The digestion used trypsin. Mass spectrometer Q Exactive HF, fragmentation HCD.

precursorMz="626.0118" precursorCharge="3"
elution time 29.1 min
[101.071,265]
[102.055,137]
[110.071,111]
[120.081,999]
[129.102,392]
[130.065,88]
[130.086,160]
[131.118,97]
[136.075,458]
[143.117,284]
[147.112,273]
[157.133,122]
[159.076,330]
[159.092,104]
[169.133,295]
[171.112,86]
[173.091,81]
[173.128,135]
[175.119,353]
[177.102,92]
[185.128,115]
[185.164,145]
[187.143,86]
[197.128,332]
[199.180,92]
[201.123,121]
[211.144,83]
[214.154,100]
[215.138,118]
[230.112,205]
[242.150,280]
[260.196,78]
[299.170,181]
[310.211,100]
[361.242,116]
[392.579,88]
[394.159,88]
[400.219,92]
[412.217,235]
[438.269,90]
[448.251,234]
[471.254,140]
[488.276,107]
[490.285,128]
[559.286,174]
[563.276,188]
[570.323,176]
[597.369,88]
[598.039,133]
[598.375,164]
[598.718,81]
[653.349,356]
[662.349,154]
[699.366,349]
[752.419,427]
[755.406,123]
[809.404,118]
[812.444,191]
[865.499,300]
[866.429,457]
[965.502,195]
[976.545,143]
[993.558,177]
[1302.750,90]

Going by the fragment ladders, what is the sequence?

The precursor at m/z 626.0118 with charge 3+ has a neutral mass of 1875.014 Da.

The y series goes from the C-terminus, and its starting value is water plus a proton (19.018):
y1 175.119: +156.101 = R
y? 448.251: +273.132 = a gap (could be C(+57.02) + L/I, in either order)
y? 563.276: +115.025 = D
y? 662.349: +99.073 = V
y? 809.404: +147.055 = F
y? 866.429: +57.025 = G
y? 965.502: +99.073 = V
Intact peptide (MH+) less the final y ion: 910.52 = an unassigned stretch

Take a proton (1.007) as the start and read the b series from the N-terminus:
b1 171.112: +170.105 = L/I with the terminal +57.02
b2 299.170: +128.058 = Q
b3 400.219: +101.049 = T
b4 471.254: +71.035 = A
b5 570.323: +99.069 = V
b6 699.366: +129.043 = E
b7 812.444: +113.078 = L/I

Given the precursor mass, the b ion at 812.444 and the y ion at 965.502 break bonds that are 99.08 apart: V

From these steps alone: (cam)-LQTAVELVVGFVD[gap 273.132]R. Mass does not tell L from I, so L stands for either.

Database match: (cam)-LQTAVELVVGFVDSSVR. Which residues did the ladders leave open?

SSV weighs 273.132, for the gap of 273.132.
Its calculated mass is 1875.010 Da, and the precursor gives 1875.014.

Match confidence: 90%
Peak assignments: immonium Q = 101.071; immonium E = 102.055; immonium F = 120.081; a1 = 143.117; b1 = 171.112; y1 = 175.119; b2 = 299.170; b3 = 400.219; y4 = 448.251; b4 = 471.254; y5 = 563.276; b5 = 570.323; y6 = 662.349; b6 = 699.366; y7 = 809.404; b7 = 812.444; y8 = 866.429; y9 = 965.502; b9-NH3 = 993.558